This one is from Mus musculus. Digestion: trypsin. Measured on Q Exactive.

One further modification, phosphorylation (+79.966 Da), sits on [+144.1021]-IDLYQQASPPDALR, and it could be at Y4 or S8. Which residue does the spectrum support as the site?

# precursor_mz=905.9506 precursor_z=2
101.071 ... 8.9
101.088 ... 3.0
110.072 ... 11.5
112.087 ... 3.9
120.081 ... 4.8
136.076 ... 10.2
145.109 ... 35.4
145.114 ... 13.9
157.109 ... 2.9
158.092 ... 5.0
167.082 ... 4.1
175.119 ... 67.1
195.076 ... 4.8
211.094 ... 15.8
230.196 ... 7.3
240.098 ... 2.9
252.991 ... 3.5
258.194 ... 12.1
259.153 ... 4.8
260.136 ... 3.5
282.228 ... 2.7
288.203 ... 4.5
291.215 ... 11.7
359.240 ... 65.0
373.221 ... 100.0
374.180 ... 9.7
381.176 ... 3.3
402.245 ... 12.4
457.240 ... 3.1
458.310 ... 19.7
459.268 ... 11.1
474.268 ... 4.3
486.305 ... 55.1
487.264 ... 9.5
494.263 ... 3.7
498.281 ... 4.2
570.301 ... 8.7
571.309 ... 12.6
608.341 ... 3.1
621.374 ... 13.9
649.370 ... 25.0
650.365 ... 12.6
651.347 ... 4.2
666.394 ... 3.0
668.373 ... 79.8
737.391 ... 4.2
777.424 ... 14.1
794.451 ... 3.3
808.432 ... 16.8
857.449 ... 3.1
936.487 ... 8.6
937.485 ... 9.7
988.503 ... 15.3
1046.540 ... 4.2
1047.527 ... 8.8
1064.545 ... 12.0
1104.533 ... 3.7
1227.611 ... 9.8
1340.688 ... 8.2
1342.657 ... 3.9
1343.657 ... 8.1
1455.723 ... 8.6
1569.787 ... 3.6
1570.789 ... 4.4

b4 at 649.370 and b5 at 777.424 can be matched with the modification on S8, but not with it on Y4. The modification is assigned to S8: [+144.1021]-IDLYQQAS[+79.9663]PPDALR.

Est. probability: 99%
Labelled peaks: 175.119 y1; 288.203 y2; 359.240 y3; 474.268 y4; 668.373 y6; 258.194 b1; 373.221 b2; 486.305 b3; 649.370 b4; 777.424 b5; 157.109 y1-H2O; 158.092 y1-NH3; 457.240 y4-NH3; 650.365 y6-H2O; 651.347 y6-NH3; 737.391 y7-H3PO4; 808.432 y8-H3PO4; 936.487 y9-H3PO4; 1064.545 y10-H3PO4; 1227.611 y11-H3PO4; 1340.688 y12-H3PO4; 1455.723 y13-H3PO4; 230.196 a1; 458.310 a3; 621.374 a4; 381.176 internal PPDA; 494.263 internal PPDAL; 101.071 immonium Q; 112.087 immonium R-NH3; 136.076 immonium Y; 145.109 tag ion; 937.485 y9-H3PO4 13C